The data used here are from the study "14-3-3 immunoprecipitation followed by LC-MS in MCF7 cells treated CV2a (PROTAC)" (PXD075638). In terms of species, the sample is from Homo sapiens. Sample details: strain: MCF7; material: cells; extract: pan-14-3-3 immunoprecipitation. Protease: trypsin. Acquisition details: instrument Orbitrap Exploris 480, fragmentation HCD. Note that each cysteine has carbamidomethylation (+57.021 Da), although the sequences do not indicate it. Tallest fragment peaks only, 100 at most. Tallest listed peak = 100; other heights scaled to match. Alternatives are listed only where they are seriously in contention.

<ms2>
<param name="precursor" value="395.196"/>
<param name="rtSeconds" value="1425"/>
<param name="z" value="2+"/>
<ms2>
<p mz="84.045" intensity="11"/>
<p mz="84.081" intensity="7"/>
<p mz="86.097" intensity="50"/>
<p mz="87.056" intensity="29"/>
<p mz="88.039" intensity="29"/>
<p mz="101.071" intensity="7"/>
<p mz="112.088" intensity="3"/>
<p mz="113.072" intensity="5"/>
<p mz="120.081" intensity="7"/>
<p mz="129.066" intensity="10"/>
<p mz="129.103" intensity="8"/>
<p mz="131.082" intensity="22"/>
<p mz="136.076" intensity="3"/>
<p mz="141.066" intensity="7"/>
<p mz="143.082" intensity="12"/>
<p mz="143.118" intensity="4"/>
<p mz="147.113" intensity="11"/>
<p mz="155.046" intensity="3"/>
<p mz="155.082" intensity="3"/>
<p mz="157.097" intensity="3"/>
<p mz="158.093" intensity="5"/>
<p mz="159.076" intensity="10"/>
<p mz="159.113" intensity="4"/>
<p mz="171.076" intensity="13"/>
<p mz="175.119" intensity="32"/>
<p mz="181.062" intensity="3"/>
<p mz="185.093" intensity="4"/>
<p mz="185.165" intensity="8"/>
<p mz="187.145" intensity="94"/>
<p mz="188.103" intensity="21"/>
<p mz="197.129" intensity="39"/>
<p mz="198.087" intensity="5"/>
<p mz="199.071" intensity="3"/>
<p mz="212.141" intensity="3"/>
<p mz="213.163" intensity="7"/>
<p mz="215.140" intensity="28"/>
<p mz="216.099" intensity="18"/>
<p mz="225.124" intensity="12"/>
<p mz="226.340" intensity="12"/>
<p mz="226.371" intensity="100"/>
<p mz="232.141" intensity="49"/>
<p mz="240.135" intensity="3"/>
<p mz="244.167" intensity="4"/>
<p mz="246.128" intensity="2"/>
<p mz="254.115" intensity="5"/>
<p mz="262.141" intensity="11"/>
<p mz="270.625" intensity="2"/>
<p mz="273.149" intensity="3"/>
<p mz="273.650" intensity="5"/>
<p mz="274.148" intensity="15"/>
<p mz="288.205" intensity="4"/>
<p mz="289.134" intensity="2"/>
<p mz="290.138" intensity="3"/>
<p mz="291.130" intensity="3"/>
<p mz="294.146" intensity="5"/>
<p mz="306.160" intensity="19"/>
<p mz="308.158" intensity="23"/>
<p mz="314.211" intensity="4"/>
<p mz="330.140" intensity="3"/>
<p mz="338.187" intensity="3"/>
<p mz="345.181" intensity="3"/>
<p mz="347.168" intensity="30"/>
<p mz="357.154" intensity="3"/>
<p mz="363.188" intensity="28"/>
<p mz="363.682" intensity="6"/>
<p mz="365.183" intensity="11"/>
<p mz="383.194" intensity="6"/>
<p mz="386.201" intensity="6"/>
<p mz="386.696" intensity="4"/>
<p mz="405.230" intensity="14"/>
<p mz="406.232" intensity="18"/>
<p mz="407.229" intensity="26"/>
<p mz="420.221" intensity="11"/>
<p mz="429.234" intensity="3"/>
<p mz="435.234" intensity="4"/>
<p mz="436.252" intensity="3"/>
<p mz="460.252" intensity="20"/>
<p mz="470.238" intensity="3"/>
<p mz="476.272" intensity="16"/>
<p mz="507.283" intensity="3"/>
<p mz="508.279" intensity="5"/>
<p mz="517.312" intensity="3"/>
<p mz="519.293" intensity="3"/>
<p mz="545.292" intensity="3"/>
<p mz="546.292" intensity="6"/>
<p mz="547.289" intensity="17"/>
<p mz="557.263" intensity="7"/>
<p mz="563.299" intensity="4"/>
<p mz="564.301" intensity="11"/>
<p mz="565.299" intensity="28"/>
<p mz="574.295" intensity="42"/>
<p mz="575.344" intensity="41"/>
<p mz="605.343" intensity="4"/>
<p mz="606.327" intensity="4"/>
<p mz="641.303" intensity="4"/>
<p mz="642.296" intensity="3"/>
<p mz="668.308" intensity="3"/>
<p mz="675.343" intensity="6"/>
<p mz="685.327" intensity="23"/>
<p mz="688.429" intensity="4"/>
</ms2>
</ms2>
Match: NTNIDGR, probability 99%
PTMs: none
Theoretical neutral mass: 788.3777 Da
Intensity explained: 28%
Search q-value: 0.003
Protein match: Small ribosomal subunit protein uS13 (RPS18, P62269)
Stretches of unproven order: none
Peak labels: {"y1": 175.119, "y2": 232.141, "y3": 347.168, "y4": 460.252, "y5": 574.295, "y6": 675.343, "b2": 216.099, "b3": 330.140, "y1-NH3": 158.093, "y5-NH3": 557.263, "b2-H2O": 198.087, "b2-NH3": 199.071, "a1": 87.056, "a2": 188.103, "imm L/I": 86.097, "imm D": 88.039, "imm R-NH3": 112.088}